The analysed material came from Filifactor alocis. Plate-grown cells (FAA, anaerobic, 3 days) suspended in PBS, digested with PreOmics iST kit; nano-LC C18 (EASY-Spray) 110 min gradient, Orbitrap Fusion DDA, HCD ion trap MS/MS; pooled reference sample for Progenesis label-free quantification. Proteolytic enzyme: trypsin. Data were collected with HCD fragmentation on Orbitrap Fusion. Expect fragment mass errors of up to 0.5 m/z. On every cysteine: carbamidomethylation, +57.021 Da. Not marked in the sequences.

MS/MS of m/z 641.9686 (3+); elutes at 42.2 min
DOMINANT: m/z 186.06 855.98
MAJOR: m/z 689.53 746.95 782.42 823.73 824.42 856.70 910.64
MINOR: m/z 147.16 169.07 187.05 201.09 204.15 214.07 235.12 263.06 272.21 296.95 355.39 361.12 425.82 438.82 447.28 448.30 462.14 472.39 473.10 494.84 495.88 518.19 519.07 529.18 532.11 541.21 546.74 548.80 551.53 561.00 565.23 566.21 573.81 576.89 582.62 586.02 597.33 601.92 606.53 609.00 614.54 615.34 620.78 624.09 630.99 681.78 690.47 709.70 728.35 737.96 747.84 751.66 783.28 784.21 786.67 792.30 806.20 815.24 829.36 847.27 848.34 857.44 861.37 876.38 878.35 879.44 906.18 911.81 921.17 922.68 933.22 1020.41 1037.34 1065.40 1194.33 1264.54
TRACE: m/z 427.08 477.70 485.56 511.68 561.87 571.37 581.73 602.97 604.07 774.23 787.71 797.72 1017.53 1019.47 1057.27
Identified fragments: 147.16: y1 +K, 204.15: y2 +G, 447.28: y5 +GGE, 518.19: y6 +A, 861.37: y9 +ETI, 1017.53: y10 +R, 689.53: y13++ +TQM, 746.95: y14++ +D, 782.42: y15++ +A, 855.98: y16++ +M[+15.9949], 214.07: b2 +NV, 361.12: b3 +M[+15.9949], 737.96: y14-H2O++, 529.18: b5-H2O, 186.06: a2 or y2-H2O, 519.07: y6 M+1
First choice: NVM[+15.9949]ADTQMRETIAGGEGK
Reliability: confident
Could also be: -
Mods: oxidation on M3
Molecular formula: C76H130N24O30S2
Theoretical neutral mass: 1922.8826 Da
Precursor error: +0.7 ppm
Intensity explained: 35%
Bond coverage: 10 of 17
From protein: Flotillin-like protein FloA (floA, D6GTG3)
Residues: 303-320
Order not shown by the fragments: N1-V2, T6-M8, E10-I12, G14-E16